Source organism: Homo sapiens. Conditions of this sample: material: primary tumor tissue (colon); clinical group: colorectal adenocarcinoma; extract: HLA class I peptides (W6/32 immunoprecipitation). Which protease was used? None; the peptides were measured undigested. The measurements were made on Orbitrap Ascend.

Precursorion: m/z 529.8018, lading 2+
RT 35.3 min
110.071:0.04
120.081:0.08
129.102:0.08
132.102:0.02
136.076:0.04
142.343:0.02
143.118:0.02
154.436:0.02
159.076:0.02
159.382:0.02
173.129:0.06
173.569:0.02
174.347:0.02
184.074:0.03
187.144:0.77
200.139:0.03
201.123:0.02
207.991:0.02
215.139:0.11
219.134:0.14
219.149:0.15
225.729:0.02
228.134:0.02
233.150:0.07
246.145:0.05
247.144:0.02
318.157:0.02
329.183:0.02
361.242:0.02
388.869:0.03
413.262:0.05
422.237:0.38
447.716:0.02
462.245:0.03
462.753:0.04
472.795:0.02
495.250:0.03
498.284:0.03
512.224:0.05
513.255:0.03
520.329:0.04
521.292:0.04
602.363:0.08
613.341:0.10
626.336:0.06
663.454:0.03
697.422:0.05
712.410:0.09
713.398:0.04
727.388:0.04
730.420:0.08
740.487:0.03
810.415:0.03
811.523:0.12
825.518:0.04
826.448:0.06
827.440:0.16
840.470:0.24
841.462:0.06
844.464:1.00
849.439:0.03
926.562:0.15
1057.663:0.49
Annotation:
y2 219.134
y5 602.363
y6 730.420
y7 844.464
b2 215.139
b3 329.183
b5 613.341
b6 712.410
b7 840.470
y2-H2O 201.123
y6-NH3 713.398
y7-H2O 826.448
y7-NH3 827.440
b8-NH3++ 462.753
a2 187.144
p-NH3++ 521.292
internal LN-CO 200.139
internal LN 228.134
Peptide candidates: {"TLNQRVQTV": "very high, 99%"}
Modifications: none
Theoretical neutral mass: 1057.5880 Da
Precursor mass error: +1.0 ppm
Cleavages seen: 6 of 8
Protein match: BTB/POZ domain-containing protein KCTD21 (KCTD21, Q4G0X4)
Residues: 115-123
Taxon: Homo sapiens
Neutral mass: 1057.589 Da
Residues whose order the peaks leave open: T1-L2, T8-V9